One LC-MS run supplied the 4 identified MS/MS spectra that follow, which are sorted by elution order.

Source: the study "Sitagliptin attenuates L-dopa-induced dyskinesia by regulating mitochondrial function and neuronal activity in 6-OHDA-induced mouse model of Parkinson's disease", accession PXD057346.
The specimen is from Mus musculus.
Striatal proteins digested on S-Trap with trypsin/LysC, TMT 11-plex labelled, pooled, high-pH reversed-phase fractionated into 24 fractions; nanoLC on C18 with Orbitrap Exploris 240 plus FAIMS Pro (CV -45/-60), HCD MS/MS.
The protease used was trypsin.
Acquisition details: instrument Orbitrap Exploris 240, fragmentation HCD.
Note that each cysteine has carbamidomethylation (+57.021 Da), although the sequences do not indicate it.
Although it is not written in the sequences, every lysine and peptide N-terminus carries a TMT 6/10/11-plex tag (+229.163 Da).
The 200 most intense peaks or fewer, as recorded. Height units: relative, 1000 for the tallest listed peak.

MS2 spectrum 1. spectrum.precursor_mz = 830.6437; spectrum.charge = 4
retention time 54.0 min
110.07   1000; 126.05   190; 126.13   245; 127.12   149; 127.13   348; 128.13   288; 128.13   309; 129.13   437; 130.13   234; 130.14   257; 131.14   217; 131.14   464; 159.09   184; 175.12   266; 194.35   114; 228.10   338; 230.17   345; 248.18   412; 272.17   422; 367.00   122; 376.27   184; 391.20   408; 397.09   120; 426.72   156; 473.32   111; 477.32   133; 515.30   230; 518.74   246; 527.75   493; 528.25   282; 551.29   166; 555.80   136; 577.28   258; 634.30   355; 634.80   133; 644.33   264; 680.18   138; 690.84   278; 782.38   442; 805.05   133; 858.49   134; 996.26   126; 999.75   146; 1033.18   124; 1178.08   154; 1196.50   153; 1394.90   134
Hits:
#1 AVDEHASDVNLETGAELNDQTVGIHENGR - fairly confident, 90%
Bond coverage: 10 of 28 | Residues the ladder does not order: A1-D3, S7-D8, E12-V22, G23-G28
What each peak is: 110.07 imm. H; 126.13 reporter ion; 127.12 reporter ion; 127.13 reporter ion; 128.13 reporter ion; 128.13 reporter ion; 129.13 reporter ion; 130.13 reporter ion; 130.14 reporter ion; 131.14 reporter ion; 131.14 reporter ion; 175.12 y(1); 230.17 whole tag; 391.20 b(5)^2+; 426.72 b(6)^2+; 515.30 b(3); 518.74 b(8)-H2O^2+; 527.75 b(8)^2+; 528.25 b(8)^2+ isotope; 577.28 b(9)^2+; 634.30 b(10)^2+; 634.80 b(10)^2+ isotope; 644.33 b(4); 690.84 b(11)^2+; 782.38 y(7)

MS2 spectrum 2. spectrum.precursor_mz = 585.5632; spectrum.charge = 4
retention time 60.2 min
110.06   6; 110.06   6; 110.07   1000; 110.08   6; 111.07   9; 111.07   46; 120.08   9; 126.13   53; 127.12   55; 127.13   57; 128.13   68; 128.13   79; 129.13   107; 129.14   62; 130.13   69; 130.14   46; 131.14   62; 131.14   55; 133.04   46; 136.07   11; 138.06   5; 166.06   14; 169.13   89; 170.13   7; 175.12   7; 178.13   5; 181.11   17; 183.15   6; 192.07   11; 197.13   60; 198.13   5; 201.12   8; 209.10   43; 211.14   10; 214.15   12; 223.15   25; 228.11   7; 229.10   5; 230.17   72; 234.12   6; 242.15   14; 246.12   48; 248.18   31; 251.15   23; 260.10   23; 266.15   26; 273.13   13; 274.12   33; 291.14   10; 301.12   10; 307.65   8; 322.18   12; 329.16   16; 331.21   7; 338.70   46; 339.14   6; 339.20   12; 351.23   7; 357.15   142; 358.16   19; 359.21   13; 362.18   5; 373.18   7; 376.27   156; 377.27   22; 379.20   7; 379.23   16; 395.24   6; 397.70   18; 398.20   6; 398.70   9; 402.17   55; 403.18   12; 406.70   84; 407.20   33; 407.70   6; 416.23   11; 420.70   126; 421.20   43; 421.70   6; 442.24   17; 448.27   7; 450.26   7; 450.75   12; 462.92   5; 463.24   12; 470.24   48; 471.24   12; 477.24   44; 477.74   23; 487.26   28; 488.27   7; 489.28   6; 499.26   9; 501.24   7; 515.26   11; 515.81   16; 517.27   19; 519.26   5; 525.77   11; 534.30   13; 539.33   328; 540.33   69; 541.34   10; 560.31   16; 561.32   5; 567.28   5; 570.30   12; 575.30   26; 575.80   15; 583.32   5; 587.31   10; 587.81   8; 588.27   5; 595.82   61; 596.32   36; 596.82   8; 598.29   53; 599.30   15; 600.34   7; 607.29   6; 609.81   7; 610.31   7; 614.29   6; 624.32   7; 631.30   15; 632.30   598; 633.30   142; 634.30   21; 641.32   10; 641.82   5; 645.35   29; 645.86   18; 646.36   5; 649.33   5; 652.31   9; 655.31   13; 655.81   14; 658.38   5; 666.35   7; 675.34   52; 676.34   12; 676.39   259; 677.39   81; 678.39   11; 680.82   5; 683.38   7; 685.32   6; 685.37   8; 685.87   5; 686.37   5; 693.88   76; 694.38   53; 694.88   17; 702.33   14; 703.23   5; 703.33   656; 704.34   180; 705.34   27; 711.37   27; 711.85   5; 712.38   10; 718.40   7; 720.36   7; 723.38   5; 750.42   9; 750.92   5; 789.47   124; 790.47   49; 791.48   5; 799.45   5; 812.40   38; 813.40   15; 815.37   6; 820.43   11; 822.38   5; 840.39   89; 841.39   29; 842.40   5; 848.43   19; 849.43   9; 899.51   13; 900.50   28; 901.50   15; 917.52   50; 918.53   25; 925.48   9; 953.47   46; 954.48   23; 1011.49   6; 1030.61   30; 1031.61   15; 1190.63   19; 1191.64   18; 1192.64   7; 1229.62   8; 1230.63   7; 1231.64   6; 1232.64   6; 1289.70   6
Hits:
#1 EGTDAHLPVCLQLHYK - confident, 99%
Bond coverage: 15 of 15 | Residues the ladder does not order: none
What each peak is: 110.07 imm. H; 111.07 imm. H isotope; 126.13 reporter ion; 127.12 reporter ion; 127.13 reporter ion; 128.13 reporter ion; 128.13 reporter ion; 129.13 reporter ion; 129.14 reporter ion; 130.13 reporter ion; 130.14 reporter ion; 131.14 reporter ion; 131.14 reporter ion; 133.04 imm. C(cam); 136.07 imm. Y; 169.13 int PV-CO; 170.13 int PV-CO isotope; 181.11 int AH-CO; 183.15 int LP-CO; 197.13 int PV; 198.13 int PV isotope; 209.10 int AH; 211.14 int LP; 214.15 int LQ-CO; 223.15 int HL-CO; 230.17 whole tag; 242.15 int LQ; 246.12 int CL-CO; 251.15 int HL; 260.10 int VC; 273.13 int HY-CO; 274.12 int CL; 301.12 int HY; 322.18 int AHL; 331.21 a(1); 338.70 y(3)^2+; 339.20 y(3)^2+ isotope; 357.15 int PVC; 358.16 int PVC isotope; 359.21 b(1); 373.18 int VCL; 376.27 y(1); 377.27 y(1) isotope; 379.20 int QLH; 395.24 y(4)^2+; 402.17 int CLQ; 403.18 int CLQ isotope; 416.23 b(2); 420.70 b(6)^2+; 421.20 b(6)^2+ isotope; 421.70 b(6)^2+ 2nd isotope; 450.75 y(5)-NH3^2+; 462.92 y(9)^3+; 470.24 int LPVC; 471.24 int LPVC isotope; 477.24 b(7)^2+; 477.74 b(7)^2+ isotope; 489.28 a(3); 499.26 b(3)-H2O; 501.24 int VCLQ; 515.26 int CLQL; 515.81 y(6)^2+; 517.27 b(3); 525.77 b(8)^2+; 539.33 y(2); 540.33 y(2) isotope; 541.34 y(2) 2nd isotope; 575.30 b(9)^2+; 575.80 b(9)^2+ isotope; 587.31 y(7)-NH3^2+; 587.81 y(7)-NH3^2+ isotope; 595.82 y(7)^2+; 596.32 y(7)^2+ isotope; 596.82 y(7)^2+ 2nd isotope; 598.29 int PVCLQ; 599.30 int PVCLQ isotope; 614.29 b(4)-H2O; 632.30 b(4); 633.30 b(4) isotope; 634.30 b(4) 2nd isotope; 645.35 y(8)^2+; 645.86 y(8)^2+ isotope; 646.36 y(8)^2+ 2nd isotope; 655.31 b(10)^2+; 655.81 b(10)^2+ isotope; 658.38 y(3)-H2O; 675.34 a(5); 676.34 a(5) isotope; 676.39 y(3); 677.39 y(3) isotope; 678.39 y(3) 2nd isotope; 685.32 b(5)-H2O; 685.37 y(9)-NH3^2+; 685.87 y(9)-NH3^2+ isotope; 686.37 y(9)-NH3^2+ 2nd isotope; 693.88 y(9)^2+; 694.38 y(9)^2+ isotope; 694.88 y(9)^2+ 2nd isotope; 703.33 b(5); 704.34 b(5) isotope; 705.34 b(5) 2nd isotope; 711.37 int PVCLQL; 711.85 b(11)^2+; 712.38 int PVCLQL isotope; 750.42 y(10)^2+; 750.92 y(10)^2+ isotope; 789.47 y(4); 790.47 y(4) isotope; 791.48 y(4) 2nd isotope; 812.40 a(6); 813.40 a(6) isotope; 822.38 b(6)-H2O; 840.39 b(6); 841.39 b(6) isotope; 842.40 b(6) 2nd isotope; 900.50 y(5)-NH3; 901.50 y(5)-NH3 isotope; 917.52 y(5); 918.53 y(5) isotope; 925.48 a(7); 953.47 b(7); 954.48 b(7) isotope; 1030.61 y(6); 1031.61 y(6) isotope; 1190.63 y(7); 1191.64 y(7) isotope; 1192.64 y(7) 2nd isotope; 1289.70 y(8)

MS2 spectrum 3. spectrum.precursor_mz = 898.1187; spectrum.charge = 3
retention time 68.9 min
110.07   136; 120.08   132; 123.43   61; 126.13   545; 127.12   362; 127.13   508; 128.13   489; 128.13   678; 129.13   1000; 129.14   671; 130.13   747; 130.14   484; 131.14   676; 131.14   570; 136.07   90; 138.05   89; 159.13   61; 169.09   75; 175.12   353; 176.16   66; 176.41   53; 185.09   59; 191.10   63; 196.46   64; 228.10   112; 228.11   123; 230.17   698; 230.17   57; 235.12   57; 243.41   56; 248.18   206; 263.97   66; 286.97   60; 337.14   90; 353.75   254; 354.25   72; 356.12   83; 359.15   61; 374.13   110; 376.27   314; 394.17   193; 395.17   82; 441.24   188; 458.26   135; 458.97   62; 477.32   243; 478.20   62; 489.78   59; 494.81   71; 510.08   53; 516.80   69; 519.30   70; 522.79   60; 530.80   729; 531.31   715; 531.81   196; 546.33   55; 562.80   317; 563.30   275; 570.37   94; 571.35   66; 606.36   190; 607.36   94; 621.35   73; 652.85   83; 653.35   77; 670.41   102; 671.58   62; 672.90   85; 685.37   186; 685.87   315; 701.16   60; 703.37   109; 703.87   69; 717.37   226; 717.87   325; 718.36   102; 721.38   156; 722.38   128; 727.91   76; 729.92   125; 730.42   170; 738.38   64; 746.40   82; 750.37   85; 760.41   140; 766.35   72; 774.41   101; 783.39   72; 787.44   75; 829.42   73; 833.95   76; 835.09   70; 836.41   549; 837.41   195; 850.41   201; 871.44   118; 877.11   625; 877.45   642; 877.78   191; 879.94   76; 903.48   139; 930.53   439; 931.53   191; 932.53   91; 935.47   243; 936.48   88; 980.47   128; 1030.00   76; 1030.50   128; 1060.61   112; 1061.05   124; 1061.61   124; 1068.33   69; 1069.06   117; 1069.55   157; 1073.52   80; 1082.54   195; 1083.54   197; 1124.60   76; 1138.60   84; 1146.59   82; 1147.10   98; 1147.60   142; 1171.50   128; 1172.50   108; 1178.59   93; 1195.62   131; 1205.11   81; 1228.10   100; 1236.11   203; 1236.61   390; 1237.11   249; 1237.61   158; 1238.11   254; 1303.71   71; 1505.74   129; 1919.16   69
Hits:
#1 KFM(ox)QDPM(ox)EIFVDDETK - confident, 99%
Bond coverage: 9 of 15 | Residues the ladder does not order: K1-D5, P6-E8
What each peak is: 120.08 imm. F; 126.13 reporter ion; 127.12 reporter ion; 127.13 reporter ion; 128.13 reporter ion; 128.13 reporter ion; 129.13 reporter ion; 129.14 reporter ion; 130.13 reporter ion; 130.14 reporter ion; 131.14 reporter ion; 131.14 reporter ion; 230.17 whole tag; 376.27 y(1); 477.32 y(2); 562.80 b(5)^2+; 563.30 b(5)^2+ isotope; 606.36 y(3); 607.36 y(3) isotope; 703.37 y(4)-H2O; 721.38 y(4); 722.38 y(4) isotope; 836.41 y(5); 837.41 y(5) isotope; 935.47 y(6); 936.48 y(6) isotope; 1060.61 b(5)-CH4SO; 1061.61 b(5)-CH4SO isotope; 1082.54 y(7); 1083.54 y(7) isotope; 1124.60 b(5); 1178.59 y(8)-NH3; 1195.62 y(8)

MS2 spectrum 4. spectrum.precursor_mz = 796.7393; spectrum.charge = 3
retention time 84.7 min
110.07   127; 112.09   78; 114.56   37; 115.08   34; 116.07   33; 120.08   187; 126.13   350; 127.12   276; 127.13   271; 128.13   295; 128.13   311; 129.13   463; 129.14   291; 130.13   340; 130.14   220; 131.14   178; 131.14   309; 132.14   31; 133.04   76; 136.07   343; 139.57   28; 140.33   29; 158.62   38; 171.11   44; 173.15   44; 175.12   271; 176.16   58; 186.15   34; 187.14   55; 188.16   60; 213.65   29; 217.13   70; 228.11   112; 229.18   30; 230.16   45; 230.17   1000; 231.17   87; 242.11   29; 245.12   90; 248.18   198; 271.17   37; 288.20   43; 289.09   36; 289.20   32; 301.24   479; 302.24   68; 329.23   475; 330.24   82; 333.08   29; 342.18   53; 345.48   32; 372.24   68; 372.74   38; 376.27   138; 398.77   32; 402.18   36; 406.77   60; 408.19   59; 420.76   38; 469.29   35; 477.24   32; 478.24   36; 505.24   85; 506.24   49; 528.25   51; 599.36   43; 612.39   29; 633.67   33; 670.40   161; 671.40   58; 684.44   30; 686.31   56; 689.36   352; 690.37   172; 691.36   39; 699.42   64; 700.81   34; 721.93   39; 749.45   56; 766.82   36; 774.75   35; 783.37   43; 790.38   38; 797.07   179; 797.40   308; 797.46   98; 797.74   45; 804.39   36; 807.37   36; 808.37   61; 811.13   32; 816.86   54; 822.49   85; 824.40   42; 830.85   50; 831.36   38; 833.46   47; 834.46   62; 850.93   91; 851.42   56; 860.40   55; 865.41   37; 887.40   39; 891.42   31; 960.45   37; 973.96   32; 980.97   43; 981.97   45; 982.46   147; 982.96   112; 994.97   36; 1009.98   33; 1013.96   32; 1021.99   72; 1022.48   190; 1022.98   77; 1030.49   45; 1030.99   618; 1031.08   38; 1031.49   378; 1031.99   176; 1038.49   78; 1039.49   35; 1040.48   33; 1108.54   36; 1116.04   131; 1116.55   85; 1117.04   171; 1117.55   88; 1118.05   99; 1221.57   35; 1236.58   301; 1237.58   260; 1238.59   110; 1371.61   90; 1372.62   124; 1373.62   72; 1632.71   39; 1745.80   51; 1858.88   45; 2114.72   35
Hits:
#1 VPPFYYRPTFSDCQLLR - confident, 99%
Bond coverage: 11 of 16 | Residues the ladder does not order: P3-F4, Y6-R7, P8-T9, C13-L15
What each peak is: 112.09 imm. R-NH3; 120.08 imm. F; 126.13 reporter ion; 127.12 reporter ion; 127.13 reporter ion; 128.13 reporter ion; 128.13 reporter ion; 129.13 reporter ion; 129.14 reporter ion; 130.13 reporter ion; 130.14 reporter ion; 131.14 reporter ion; 131.14 reporter ion; 132.14 reporter ion isotope; 133.04 imm. C(cam); 136.07 imm. Y; 175.12 y(1); 230.17 whole tag; 231.17 whole tag isotope; 271.17 y(2)-NH3; 288.20 y(2); 301.24 a(1); 302.24 a(1) isotope; 329.23 b(1); 330.24 b(1) isotope; 342.18 int PPF; 402.18 int CQL; 408.19 int PFY; 505.24 int PPFY; 506.24 int PPFY isotope; 670.40 b(4); 671.40 b(4) isotope; 689.36 y(5); 690.37 y(5) isotope; 691.36 y(5) 2nd isotope; 804.39 y(6); 824.40 int PPFYYR; 833.46 b(5); 891.42 y(7); 981.97 y(15)^2+; 1021.99 y(16)-NH3^2+; 1030.49 y(16)^2+; 1038.49 y(8); 1039.49 y(8) isotope; 1236.58 y(10); 1237.58 y(10) isotope; 1238.59 y(10) 2nd isotope